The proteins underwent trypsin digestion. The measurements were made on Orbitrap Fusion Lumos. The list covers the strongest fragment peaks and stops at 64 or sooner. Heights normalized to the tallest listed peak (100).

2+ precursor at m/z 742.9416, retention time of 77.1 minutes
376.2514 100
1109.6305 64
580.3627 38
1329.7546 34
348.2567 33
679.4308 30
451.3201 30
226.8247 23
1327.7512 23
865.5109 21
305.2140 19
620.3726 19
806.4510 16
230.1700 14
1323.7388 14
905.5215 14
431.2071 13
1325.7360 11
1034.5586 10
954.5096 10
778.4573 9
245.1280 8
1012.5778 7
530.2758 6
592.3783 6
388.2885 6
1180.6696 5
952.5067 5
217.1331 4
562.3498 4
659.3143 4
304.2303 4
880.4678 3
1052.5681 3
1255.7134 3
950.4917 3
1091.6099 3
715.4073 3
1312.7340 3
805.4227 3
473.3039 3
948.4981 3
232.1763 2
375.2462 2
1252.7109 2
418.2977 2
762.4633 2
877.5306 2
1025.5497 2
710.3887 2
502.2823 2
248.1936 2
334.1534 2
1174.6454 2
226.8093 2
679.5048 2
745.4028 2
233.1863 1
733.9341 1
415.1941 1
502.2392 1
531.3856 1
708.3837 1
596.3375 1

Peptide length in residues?
Residues: 7.

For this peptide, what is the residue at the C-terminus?
Lysine (K).

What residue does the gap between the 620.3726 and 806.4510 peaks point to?
Here the gap is 186.0784, a match for tryptophan (W) with its residue mass of 186.0793.

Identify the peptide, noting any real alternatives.
(tmtpro)-APFWVEK(tmtpro), probability 99%

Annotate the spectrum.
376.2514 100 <b1>
1109.6305 64 <y6>
580.3627 38 <y2>
1329.7546 34 <none>
348.2567 33 <a1>
679.4308 30 <y3>
451.3201 30 <y1>
226.8247 23 <none>
1327.7512 23 <none>
865.5109 21 <y4>
305.2140 19 <cleaved tag>
620.3726 19 <b3>
806.4510 16 <b4>
230.1700 14 <none>
1323.7388 14 <none>
905.5215 14 <b5>
431.2071 13 <PFW internal>
1325.7360 11 <none>
1034.5586 10 <b6>
954.5096 10 <none>
778.4573 9 <a4>
245.1280 8 <PF internal>
1012.5778 7 <y5>
530.2758 6 <PFWV internal>
592.3783 6 <a3>
388.2885 6 <none>
1180.6696 5 <none>
952.5067 5 <none>
217.1331 4 <PF-CO internal>
562.3498 4 <y2-H2O>
659.3143 4 <PFWVE internal>
304.2303 4 <none>
880.4678 3 <none>
1052.5681 3 <none>
1255.7134 3 <none>
950.4917 3 <none>
1091.6099 3 <none>
715.4073 3 <none>
1312.7340 3 <none>
805.4227 3 <none>
473.3039 3 <b2>
948.4981 3 <none>
232.1763 2 <none>
375.2462 2 <none>
1252.7109 2 <none>
418.2977 2 <none>
762.4633 2 <none>
877.5306 2 <a5>
1025.5497 2 <none>
710.3887 2 <none>
502.2823 2 <none>
248.1936 2 <none>
334.1534 2 <FW internal>
1174.6454 2 <none>
226.8093 2 <none>
679.5048 2 <none>
745.4028 2 <none>
233.1863 1 <none>
733.9341 1 <prec-H2O++>
415.1941 1 <WVE internal>
502.2392 1 <none>
531.3856 1 <none>
708.3837 1 <none>
596.3375 1 <none>

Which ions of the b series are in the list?
b1, b2, b3, b4, b5 and b6.

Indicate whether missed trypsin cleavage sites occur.
No missed cleavages.

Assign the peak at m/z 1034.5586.
You are looking at b6 at m/z 1034.5586, which corresponds to the first 6 residues (APFWVE), charge 1+.

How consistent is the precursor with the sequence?
Calculated m/z: 742.9415; error: +0.1 ppm.